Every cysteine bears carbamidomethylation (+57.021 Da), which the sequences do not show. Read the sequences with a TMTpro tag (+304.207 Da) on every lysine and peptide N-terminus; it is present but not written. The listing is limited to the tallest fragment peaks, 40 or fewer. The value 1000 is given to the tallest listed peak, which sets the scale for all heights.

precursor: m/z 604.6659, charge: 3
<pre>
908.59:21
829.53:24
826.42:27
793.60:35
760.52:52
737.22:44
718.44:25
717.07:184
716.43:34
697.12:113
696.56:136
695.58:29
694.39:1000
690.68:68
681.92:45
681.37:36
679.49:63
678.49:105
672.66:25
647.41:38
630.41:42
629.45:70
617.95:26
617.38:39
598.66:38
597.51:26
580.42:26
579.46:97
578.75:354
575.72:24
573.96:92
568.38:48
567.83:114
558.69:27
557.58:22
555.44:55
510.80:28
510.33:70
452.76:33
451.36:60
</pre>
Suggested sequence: LHYGEN[Deamidated]DVQK (98%)
Mods: deamidation on N6
Monoisotopic mass: 1810.9711 Da
Error: +2.7 ppm
Cleavages seen: 7 of 9
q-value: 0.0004
Neutral mass: 1810.976 Da
Order taken from the database: L1-H2, G4-E5
Fragment ions:
- y1+, 451.36
- y2+, 579.46
- y3+, 678.49
- y4+, 793.60
- y5+, 908.59
- y8++, 629.45
- b2+, 555.44
- b3+, 718.44
- b7++, 567.83
- b8++, 617.38
- b9++, 681.37
- y2+ isotope, 580.42

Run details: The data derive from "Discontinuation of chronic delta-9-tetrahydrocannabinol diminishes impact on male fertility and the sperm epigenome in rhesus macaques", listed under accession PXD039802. Species sampled: Macaca mulatta. Experimental condition: run type: fraction series; material: seminal fluid; mixed conditions: pre-THC, moderate THC, heavy THC and post-discontinuation samples plus pooled reference. Digest: trypsin. The mass spectrometer was Orbitrap Fusion. The fragment scans are low resolution (about ±0.5 m/z).